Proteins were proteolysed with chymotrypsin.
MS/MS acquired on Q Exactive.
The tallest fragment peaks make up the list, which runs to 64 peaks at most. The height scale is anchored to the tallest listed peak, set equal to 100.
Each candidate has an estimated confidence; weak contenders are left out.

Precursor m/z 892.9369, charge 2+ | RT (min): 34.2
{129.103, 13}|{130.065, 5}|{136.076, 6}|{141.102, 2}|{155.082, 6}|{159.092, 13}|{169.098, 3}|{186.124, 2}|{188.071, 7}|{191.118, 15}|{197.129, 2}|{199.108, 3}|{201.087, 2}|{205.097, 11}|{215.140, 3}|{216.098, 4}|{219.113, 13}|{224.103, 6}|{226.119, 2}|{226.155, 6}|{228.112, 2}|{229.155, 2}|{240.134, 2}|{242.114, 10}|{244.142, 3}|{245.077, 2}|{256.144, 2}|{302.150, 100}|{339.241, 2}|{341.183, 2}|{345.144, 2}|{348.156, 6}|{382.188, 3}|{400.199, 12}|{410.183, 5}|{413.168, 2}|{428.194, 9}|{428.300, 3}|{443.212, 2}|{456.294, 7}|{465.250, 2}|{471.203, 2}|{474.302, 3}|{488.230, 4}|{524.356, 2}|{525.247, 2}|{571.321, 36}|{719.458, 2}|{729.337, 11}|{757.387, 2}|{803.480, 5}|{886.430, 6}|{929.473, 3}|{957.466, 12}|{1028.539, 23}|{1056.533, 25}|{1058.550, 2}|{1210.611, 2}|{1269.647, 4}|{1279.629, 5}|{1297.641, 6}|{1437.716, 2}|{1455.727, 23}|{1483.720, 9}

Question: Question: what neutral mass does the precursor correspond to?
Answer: From (m/z − 1.00728) × 2 we get 1783.859 Da.

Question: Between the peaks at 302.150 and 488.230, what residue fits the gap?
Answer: The gap is 186.080, which matches tryptophan (W), residue mass 186.079.

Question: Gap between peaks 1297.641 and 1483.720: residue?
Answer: With a residue mass of 186.079, tryptophan (W) matches the gap of 186.079.

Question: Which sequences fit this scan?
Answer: SRIVN(+0.98)GEEAVPGSWPW
Probability: 0.99

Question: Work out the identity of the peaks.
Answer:
y1 205.097
y2 302.150
y3 488.230
y6 729.337
b2 244.142
b4 456.294
b5 571.321
b7 757.387
b8 886.430
b9 957.466
b10 1056.533
b12 1210.611
b13 1297.641
b14 1483.720
b13-H2O 1279.629
a4 428.300
a9 929.473
a10 1028.539
a13 1269.647
a14 1455.727
internal-PG 155.082
internal-VP 197.129
internal-EA 201.087
internal-PGS-H2O 224.103
internal-PGS 242.114
internal-VPGS 341.183
internal-PGSW 428.194
internal-PGSWP 525.247
Imm-W 159.092

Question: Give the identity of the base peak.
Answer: m/z 302.150 is assigned as y2, that is, the last 2 residues (PW), charge 1+.

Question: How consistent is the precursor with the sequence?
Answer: Theory gives m/z 892.9338; the error is then +3.5 ppm.

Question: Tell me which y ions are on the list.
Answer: y1, y2, y3 and y6.